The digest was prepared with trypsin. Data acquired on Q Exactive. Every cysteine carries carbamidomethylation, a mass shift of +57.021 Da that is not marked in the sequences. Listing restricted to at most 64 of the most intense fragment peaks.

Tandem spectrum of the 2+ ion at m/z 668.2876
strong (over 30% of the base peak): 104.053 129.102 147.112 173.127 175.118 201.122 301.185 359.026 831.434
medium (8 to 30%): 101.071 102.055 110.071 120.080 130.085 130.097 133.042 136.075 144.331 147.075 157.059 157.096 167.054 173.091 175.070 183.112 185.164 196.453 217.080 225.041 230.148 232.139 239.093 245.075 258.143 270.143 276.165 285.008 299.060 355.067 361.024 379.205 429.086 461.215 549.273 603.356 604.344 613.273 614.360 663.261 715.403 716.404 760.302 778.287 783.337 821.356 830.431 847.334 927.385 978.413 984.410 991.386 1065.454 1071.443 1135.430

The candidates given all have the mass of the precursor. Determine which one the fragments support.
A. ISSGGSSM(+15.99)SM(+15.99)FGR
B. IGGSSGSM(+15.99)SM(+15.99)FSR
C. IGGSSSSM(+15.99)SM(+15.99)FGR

It's A: ISSGGSSM(+15.99)SM(+15.99)FGR.

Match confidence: 99%
Ion assignments:
y1 175.12
y2 232.14
y3 379.21
y5 613.27
y6 760.30
y7 847.33
y9 991.39
y11 1135.43
b2 201.12
y5-CH4SO 549.27
y7-CH4SO 783.34
y9-CH4SO 927.39
y10-CH4SO 984.41
y11-CH4SO 1071.44
b2-H2O 183.11
b3-H2O 270.14
a2 173.13
Imm-M 104.05
Imm-F 120.08